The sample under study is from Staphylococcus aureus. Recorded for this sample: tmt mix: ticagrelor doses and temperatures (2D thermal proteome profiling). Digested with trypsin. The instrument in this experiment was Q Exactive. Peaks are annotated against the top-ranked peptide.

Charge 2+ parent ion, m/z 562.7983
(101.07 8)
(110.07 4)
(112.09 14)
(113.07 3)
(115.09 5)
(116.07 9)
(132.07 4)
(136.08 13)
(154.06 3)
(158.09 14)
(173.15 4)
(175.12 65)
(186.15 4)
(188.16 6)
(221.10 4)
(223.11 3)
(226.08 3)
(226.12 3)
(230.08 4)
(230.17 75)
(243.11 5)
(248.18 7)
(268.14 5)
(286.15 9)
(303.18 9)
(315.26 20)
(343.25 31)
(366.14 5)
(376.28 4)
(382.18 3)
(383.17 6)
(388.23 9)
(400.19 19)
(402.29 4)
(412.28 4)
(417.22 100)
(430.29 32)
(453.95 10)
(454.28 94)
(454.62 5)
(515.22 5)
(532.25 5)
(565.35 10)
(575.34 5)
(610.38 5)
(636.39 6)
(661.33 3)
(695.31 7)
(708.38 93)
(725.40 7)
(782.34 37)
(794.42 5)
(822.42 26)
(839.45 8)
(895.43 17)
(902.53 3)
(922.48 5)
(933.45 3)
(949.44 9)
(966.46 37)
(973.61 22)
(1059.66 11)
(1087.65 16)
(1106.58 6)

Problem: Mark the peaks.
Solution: 175.12 (y1), 303.18 (y2), 417.22 (y3), 532.25 (y4), 695.31 (y5), 782.34 (y6), 343.25 (b1), 430.29 (b2), 708.38 (b4), 822.42 (b5), 158.09 (y1-NH3), 286.15 (y2-NH3), 400.19 (y3-NH3), 515.22 (y4-NH3), 412.28 (b2-H2O), 575.34 (b3-H2O), 933.45 (b6-NH3), 315.26 (a1), 402.29 (a2), 565.35 (a3), 794.42 (a5), 230.08 (internal-DN), 243.11 (internal-NQ), 101.07 (imm(Q)), 112.09 (imm(R-NH3)), 136.08 (imm(Y)), 230.17 (intact tag)

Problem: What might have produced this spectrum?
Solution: (tmt)-LSYDNQR (confidence 0.99)

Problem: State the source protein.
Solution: Glyoxylate/hydroxypyruvate reductase B (ghrB_2, A0A6K5C8K8), residues 119 to 125; number of other genes with the same peptide: 15.

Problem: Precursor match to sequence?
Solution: m/z (calc) = 562.7985; error = -0.4 ppm.